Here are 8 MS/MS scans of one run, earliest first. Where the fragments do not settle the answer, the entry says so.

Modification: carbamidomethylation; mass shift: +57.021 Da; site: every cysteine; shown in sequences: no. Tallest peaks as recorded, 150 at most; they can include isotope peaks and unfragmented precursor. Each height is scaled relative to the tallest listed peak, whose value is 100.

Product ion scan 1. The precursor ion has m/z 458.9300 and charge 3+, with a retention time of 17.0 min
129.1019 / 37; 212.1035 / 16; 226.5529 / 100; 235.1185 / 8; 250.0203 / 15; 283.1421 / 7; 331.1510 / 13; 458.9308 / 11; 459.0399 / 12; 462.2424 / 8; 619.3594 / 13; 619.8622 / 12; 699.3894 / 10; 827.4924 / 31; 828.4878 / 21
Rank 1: HPNAKPWQIRK
P(correct): 90%
Peak annotations: 129.1019 is y1-H2O | 235.1185 is b2 | 283.1421 is PNA internal | 331.1510 is b3-H2O | 458.9308 is prec(3+) | 619.3594 is y10(2+) | 619.8622 is y10(2+) M+1 | 827.4924 is y6

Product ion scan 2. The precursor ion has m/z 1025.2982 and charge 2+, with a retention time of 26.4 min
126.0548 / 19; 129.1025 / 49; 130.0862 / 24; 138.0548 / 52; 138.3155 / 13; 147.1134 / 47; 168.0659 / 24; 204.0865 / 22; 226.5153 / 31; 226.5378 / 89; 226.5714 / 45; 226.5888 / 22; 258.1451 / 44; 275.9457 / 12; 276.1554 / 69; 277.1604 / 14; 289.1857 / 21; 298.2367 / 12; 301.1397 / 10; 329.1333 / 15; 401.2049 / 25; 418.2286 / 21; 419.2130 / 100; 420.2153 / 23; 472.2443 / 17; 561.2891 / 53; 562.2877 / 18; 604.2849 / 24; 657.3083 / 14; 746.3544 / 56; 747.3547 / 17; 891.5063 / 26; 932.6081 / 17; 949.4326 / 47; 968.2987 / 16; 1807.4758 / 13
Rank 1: not identified

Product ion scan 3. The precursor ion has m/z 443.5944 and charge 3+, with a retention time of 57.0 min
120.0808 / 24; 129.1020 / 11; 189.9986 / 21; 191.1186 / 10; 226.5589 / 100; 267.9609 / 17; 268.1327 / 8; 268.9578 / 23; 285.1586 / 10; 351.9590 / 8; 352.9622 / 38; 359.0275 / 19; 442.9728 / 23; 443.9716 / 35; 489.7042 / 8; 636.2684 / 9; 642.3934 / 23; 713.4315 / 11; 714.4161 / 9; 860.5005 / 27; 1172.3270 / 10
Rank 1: AGNILFAPLREK
P(correct): 90%
Peak annotations: 120.0808 is imm. F | 129.1020 is y1-H2O | 642.3934 is y5 | 713.4315 is y6 | 860.5005 is y7

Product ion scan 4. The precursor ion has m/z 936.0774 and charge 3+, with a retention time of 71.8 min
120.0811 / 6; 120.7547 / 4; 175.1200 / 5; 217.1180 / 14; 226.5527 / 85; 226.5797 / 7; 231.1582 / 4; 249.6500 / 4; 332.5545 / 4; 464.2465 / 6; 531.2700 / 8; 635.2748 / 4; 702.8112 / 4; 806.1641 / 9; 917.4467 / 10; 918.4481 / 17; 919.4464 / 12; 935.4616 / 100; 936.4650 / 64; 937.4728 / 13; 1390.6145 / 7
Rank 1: no reliable match

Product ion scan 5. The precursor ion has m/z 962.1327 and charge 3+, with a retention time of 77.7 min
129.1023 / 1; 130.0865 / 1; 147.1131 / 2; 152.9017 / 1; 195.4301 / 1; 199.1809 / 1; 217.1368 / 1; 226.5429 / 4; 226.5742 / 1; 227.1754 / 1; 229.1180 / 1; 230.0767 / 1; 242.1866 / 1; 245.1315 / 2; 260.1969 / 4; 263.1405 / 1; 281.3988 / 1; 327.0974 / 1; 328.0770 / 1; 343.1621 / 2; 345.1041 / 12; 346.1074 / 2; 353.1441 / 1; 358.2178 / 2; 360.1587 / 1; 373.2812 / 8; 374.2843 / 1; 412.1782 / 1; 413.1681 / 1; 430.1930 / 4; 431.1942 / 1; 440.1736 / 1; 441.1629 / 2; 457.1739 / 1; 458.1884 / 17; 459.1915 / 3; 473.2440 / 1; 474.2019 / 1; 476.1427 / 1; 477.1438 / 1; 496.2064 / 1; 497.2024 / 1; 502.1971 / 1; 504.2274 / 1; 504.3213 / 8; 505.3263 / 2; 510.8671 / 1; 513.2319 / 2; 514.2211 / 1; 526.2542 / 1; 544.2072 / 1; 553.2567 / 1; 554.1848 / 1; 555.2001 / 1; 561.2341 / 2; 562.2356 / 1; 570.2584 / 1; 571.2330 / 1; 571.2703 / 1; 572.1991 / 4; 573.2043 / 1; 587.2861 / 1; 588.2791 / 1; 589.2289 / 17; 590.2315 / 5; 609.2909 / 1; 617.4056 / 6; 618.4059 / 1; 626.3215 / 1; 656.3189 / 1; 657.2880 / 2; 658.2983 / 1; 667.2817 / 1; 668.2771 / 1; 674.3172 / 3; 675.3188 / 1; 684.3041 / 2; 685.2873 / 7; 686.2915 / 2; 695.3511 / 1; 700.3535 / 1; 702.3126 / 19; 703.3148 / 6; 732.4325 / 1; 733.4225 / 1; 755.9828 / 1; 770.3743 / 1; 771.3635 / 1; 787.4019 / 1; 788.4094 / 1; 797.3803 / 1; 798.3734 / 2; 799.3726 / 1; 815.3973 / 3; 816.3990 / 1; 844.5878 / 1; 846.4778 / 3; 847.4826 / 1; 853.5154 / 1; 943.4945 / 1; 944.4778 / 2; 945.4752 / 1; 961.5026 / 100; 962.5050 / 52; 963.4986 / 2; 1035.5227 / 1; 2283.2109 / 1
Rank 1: unidentified

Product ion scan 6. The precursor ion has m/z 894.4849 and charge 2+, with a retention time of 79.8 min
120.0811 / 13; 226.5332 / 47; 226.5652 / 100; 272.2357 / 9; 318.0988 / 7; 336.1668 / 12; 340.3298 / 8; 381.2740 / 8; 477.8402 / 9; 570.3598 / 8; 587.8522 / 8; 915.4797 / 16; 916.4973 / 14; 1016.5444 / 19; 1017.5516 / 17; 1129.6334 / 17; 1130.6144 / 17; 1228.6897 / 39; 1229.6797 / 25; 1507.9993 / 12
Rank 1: FGNQIVLTGQDVVELR
P(correct): 90%
Peak annotations: 120.0811 is imm. F | 915.4797 is y8 | 1016.5444 is y9 | 1017.5516 is y9 M+1 | 1129.6334 is y10 | 1228.6897 is y11

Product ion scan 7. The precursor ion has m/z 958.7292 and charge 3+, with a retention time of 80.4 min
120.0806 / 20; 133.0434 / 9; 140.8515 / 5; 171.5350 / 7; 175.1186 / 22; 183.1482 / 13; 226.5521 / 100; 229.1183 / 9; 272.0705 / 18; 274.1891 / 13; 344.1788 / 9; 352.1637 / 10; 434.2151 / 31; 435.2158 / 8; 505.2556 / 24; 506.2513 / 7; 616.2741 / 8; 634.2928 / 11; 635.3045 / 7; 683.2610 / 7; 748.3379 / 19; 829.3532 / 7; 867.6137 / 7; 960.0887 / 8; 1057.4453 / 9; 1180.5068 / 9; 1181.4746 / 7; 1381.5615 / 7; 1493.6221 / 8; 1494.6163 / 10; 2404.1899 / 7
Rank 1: none found

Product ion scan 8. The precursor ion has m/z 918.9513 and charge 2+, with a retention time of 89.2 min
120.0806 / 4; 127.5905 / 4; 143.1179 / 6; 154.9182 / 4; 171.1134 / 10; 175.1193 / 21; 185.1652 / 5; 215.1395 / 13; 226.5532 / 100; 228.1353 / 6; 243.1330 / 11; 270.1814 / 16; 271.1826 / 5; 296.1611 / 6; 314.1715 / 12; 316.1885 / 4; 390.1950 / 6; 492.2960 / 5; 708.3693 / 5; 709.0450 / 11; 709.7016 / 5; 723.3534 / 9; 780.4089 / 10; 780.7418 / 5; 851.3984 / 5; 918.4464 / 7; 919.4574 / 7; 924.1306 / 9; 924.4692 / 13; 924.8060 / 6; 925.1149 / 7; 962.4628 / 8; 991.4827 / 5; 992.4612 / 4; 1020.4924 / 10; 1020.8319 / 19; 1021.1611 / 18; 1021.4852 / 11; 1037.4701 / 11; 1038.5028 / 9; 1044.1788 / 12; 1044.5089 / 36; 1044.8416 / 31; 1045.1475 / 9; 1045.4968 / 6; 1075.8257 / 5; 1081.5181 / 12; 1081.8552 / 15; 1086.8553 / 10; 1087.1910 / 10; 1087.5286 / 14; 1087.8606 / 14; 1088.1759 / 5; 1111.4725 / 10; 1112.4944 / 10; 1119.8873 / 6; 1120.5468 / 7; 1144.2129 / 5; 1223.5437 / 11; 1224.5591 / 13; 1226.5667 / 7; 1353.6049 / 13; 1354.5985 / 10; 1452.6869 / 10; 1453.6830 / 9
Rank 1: LGITTQWDAQWFNEK
P(correct): 75%
Other candidates: something unlisted (25%)
Peak annotations: 120.0806 is imm. F | 143.1179 is a2 | 171.1134 is b2 | 390.1950 is y3 | 723.3534 is y5 | 851.3984 is y6 | 1037.4701 is y8 | 1223.5437 is y9
Probably mixed in: LGVLVELNCETDFVAR [z=2] - 175.1193 is y1 | 270.1814 is b3 | 492.2960 is y4 | 708.3693 is y6 | 1224.5591 is y10 | 1353.6049 is y11 | 1452.6869 is y12

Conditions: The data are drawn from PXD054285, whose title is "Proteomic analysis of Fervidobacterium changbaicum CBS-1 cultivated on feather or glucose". Species sampled: Fervidobacterium changbaicum. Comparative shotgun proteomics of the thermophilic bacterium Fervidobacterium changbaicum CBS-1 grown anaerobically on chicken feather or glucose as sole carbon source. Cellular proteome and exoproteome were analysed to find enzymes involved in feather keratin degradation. Sample conditions: strain: CBS-1; genome: CP026721. Proteins were digested with trypsin. Instrument: Orbitrap Exploris 480.